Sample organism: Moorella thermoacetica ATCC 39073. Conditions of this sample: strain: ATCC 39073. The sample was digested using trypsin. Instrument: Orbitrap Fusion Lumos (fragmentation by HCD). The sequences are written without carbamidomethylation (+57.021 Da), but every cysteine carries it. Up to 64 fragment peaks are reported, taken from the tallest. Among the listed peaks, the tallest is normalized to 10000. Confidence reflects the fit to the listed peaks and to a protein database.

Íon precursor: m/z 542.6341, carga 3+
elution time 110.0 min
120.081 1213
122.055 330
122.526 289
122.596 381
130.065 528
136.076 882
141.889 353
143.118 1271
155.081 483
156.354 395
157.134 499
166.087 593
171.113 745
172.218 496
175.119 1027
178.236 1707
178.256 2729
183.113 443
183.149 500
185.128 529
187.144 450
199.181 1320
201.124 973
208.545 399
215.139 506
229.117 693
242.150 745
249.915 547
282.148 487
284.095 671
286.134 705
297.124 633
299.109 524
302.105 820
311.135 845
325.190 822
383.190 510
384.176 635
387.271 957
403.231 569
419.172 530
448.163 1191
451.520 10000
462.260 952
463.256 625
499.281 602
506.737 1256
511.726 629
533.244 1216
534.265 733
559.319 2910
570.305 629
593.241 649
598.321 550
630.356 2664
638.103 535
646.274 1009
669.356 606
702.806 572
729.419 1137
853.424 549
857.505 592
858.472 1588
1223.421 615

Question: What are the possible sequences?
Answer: EAQVAVAVEVAGDVIR
Reliability: confident

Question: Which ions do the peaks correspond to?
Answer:
559.319,y5
630.356,y6
858.472,y8
729.419,y7
175.119,y1
387.271,y3
311.135,b3-H2O
669.356,b7
598.321,b6

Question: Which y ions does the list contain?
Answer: y1, y3, y5, y6, y7 and y8.

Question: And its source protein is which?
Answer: D-3-phosphoglycerate dehydrogenase (Moth_0020, Q2RMH9), residues 284 to 299; it is shared, with other genes numbering 1.